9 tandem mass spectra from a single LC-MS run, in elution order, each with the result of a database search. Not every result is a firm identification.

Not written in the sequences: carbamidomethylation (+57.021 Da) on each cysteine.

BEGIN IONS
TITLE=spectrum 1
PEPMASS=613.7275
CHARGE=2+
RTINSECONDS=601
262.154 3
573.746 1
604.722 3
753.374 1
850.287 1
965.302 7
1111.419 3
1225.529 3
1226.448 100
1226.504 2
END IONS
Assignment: DY[+79.9663]DRGYDSR
P(correct): 0.85
Close rivals: none
Modifications: phosphorylation on Y2
Formula: C47H68N15O22P
Mass error: +0.3 ppm
Intensity explained: 15%
Bonds covered: 4 of 8
Peak annotations: 965.302 b7, 1111.419 y8, 604.722 parent-H2O 2+, 262.154 y2, 850.287 b6, 753.374 y6

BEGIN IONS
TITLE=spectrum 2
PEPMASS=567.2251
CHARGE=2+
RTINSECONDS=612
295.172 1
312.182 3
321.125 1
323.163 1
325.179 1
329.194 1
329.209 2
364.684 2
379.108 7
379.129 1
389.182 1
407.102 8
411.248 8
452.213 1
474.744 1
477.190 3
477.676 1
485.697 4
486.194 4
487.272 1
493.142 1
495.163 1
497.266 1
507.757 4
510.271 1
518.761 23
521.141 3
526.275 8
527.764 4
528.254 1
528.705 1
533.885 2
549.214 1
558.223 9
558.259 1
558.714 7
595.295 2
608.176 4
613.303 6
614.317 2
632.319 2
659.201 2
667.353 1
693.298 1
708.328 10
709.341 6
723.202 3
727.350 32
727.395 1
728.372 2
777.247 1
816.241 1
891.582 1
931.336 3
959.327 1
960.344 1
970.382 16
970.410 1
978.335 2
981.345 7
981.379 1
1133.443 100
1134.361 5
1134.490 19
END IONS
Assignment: YY[+79.9663]NSDVHR
P(correct): 0.95
Close rivals: none
Modifications: phosphorylation on Y2
Formula: C46H65N14O18P
Mass error: +1.6 ppm
Intensity explained: 66%
Bonds covered: 7 of 7
Peak annotations: 1133.443 parent, 727.350 y6, 970.382 y7, 558.223 parent-H2O 2+, 411.248 y3, 407.102 b2, 526.275 y4, 379.108 a2, 558.714 parent-NH3 2+, 613.303 y5, 709.341 y6-H2O, 486.194 y7 2+ iso1, 608.176 b4, 485.697 y7 2+, 931.336 a7, 312.182 y2, 521.141 b3, 723.202 b5, 595.295 y5-H2O, 959.327 b7, 493.142 a3

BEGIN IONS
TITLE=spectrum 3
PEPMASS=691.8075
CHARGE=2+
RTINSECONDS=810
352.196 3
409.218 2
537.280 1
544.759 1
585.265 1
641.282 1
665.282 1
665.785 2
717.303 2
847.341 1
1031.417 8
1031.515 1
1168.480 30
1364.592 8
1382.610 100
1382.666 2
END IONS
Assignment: TLHGQETY[+79.9663]TPR
P(correct): 0.85
Close rivals: TLHGQETYT[+79.9663]PR 0.05; TLHGQET[+79.9663]YTPR 0.05
Modifications: phosphorylation on Y8
Formula: C56H88N17O22P
Mass error: -1.7 ppm
Intensity explained: 89%
Bonds covered: 6 of 10
Peak annotations, assuming the first: 1382.610 parent, 1168.480 y9, 1031.417 y8, 352.196 b3, 409.218 b4, 717.303 y5, 537.280 b5, 641.282 y10 2+

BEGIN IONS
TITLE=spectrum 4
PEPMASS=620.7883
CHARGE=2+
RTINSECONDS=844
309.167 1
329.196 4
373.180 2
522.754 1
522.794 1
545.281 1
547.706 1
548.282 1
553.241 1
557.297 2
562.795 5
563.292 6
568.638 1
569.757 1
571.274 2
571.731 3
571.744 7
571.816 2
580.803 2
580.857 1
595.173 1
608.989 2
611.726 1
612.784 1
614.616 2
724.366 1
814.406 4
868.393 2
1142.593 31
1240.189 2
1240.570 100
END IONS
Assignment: RTDALTSS[+79.9663]PGR
P(correct): 0.60
Close rivals: RTDALTS[+79.9663]SPGR 0.20; RTDALT[+79.9663]SSPGR 0.10
Peak annotations, assuming the first: 1240.570 parent, 814.406 b8-H3PO4, 329.196 y3, 557.297 b5, 868.393 y8, 373.180 b3

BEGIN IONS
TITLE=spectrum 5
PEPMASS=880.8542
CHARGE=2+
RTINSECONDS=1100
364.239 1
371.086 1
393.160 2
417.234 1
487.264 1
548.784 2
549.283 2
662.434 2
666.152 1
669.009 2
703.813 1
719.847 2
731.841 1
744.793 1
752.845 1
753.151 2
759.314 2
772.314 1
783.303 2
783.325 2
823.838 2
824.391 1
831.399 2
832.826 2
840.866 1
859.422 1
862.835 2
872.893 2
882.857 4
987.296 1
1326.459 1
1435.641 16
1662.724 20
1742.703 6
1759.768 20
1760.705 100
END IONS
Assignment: SAS[+79.9663]PY[+79.9663]PSHSLSSPQR
P(correct): 0.75
Close rivals: S[+79.9663]ASPY[+79.9663]PSHSLSSPQR 0.10
Peak annotations, assuming the first: 1760.705 parent, 1435.641 y12, 752.845 y13-H3PO4 2+, 666.152 b5, 487.264 y4, 987.296 b8

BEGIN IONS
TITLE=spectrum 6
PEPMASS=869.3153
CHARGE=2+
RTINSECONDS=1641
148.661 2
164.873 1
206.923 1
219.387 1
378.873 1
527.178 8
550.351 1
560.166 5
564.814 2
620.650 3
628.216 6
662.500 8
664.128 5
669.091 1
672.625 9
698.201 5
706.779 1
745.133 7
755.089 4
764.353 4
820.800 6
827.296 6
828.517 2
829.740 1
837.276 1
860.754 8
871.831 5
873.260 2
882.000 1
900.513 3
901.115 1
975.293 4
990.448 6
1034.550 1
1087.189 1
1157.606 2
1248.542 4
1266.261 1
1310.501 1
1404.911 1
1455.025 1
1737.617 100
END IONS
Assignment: S[+79.9663]PYCCPECGVLCR
P(correct): 0.45
Close rivals: SPY[+79.9663]CCPECGVLCR 0.40
Peak annotations, assuming the first: 1737.617 parent, 990.448 y8, 764.353 y6, 1310.501 y10

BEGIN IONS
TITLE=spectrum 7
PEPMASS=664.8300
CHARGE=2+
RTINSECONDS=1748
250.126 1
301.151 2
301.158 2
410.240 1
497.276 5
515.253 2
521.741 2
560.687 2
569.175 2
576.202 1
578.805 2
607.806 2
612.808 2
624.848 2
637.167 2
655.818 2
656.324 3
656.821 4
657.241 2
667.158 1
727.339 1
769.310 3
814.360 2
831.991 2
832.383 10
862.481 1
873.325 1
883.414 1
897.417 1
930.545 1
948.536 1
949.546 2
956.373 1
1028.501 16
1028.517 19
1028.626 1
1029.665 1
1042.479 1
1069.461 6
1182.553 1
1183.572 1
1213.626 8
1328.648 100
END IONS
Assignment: DGKPVSEY[+79.9663]IIK
P(correct): 0.98
Close rivals: none
Modifications: phosphorylation on Y8
Formula: C57H94N13O21P
Mass error: +2.2 ppm
Intensity explained: 73%
Bonds covered: 7 of 10
Peak annotations: 1328.648 parent, 1028.501 y8, 832.383 y6, 1213.626 y10, 1069.461 b9, 497.276 b5, 656.821 parent-NH3 2+ iso1, 656.324 parent-NH3 2+, 655.818 parent-H2O 2+, 814.360 y6-H2O, 578.805 y9 2+, 301.151 b3, 956.373 b8, 727.339 y5-H2O, 1182.553 b10

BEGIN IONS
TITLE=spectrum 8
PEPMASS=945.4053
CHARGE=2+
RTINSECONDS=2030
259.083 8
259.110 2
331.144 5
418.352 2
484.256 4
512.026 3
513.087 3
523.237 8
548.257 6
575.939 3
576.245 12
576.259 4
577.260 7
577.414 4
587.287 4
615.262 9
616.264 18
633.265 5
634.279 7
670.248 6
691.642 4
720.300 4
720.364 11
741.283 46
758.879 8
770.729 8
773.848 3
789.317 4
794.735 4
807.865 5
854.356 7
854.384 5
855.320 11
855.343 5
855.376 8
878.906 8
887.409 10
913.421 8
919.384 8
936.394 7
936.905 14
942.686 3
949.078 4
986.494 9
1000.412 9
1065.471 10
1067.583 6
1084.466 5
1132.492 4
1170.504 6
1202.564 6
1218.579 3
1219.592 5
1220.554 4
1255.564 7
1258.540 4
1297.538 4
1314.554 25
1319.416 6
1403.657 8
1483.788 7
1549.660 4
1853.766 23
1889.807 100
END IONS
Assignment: EM[+15.9949]LWGSSTQLASDGS[+79.9663]PK
P(correct): 0.85
Close rivals: EM[+15.9949]LWGSSTQLAS[+79.9663]DGSPK 0.05
Modifications: oxidation on M2 and phosphorylation on S15
Formula: C76H121N20O32PS
Mass error: +2.5 ppm
Intensity explained: 32%
Bonds covered: 6 of 16
Peak annotations, assuming the first: 741.283 y7, 1314.554 y13, 936.905 parent-NH3 2+, 576.245 b4, 1065.471 y10-H2O, 615.262 b5-H2O, 936.394 parent-H2O 2+, 854.356 y8, 1202.564 b11-H2O, 548.257 a4, 670.248 y6, 1170.504 y11, 633.265 b5, 1297.538 y13-NH3, 1220.554 b11, 789.317 b7-H2O, 720.300 b6, 1132.492 b10-NH3

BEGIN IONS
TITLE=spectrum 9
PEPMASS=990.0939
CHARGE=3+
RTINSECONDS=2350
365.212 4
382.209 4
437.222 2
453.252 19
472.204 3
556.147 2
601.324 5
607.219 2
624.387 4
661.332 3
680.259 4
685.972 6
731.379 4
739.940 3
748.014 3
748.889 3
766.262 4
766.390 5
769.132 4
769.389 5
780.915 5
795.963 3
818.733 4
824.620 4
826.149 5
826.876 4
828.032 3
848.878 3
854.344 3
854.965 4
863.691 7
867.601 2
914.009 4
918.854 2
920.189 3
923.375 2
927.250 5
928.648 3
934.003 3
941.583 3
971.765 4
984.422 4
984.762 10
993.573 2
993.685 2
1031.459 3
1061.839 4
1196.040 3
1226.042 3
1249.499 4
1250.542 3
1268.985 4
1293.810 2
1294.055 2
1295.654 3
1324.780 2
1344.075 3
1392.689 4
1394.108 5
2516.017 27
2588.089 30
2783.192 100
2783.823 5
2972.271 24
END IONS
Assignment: GQPVAPY[+79.9663]NTTQFLMDDHDQEEPDLK
P(correct): 0.60
Close rivals: none
Peak annotations: 2783.192 y23, 2516.017 y20, 453.252 b5, 984.762 parent-NH3 3+ iso1, 601.324 y5, 1249.499 y20-H2O 2+, 382.209 b4, 984.422 parent-NH3 3+, 1031.459 y17 2+, 1294.055 y21 2+

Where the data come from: The material is from Homo sapiens. HEK293T cells expressing GFP-fused SRC kinase domain variants were compared with GFP-only control cells. Phosphopeptides were enriched and analysed by phosphoproteomics to study the effects of the variants. The sample: strain: HEK293T; material: cell lysate; extract: TiO2 phosphopeptide enrichment. Digestion of the proteins employed trypsin.